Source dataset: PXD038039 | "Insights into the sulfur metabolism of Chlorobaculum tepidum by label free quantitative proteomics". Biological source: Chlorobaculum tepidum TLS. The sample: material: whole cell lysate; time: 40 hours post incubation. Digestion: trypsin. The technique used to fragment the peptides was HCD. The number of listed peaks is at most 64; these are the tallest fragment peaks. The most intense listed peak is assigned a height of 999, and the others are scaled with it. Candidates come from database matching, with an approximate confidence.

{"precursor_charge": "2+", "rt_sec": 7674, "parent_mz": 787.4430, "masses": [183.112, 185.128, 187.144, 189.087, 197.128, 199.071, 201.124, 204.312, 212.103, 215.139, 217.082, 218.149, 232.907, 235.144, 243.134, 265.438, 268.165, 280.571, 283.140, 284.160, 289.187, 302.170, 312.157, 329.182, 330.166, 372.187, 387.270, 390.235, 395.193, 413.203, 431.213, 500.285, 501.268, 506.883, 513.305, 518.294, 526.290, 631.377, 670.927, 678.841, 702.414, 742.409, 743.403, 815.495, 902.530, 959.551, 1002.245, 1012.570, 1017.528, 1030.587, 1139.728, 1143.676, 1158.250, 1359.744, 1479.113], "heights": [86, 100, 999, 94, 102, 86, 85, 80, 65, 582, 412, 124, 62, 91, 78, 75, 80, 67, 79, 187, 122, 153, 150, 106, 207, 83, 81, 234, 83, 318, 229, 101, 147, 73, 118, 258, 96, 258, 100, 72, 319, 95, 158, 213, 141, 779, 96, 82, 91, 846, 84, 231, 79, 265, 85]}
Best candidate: TLSEIAGSLAIQTAAK
Assignment confidence: high, 99%
Not ruled out: none in contention
Modified residues: none
Elemental formula: C68H120N18O24
Error: -0.5 ppm
Intensity explained: 81%
Bonds covered: 13 of 15
Protein's organism: Chlorobaculum tepidum
Neutral mass: 1572.871 Da
Order not fixed by the main ion series: T1-L2, A15-K16
Annotation:
185.13 int. IA
187.14 a2
189.09 int. SE-CO
197.13 b2-H2O
199.07 int. SE-H2O
201.12 y2-NH3
215.14 b2
217.08 int. SE
218.15 y2
243.13 int. EI
284.16 b3-H2O
289.19 y3
302.17 b3
312.16 int. LSE-H2O
329.18 int. IAGS
330.17 int. LSE
372.19 int. QTAA
390.24 y4
413.20 b4-H2O
431.21 b4
500.29 y5-H2O
501.27 y5-NH3
518.29 y5
526.29 b5-H2O
631.38 y6
702.41 y7
815.50 y8
902.53 y9
959.55 y10
1012.57 y11-H2O
1030.59 y11
1143.68 y12
1359.74 y14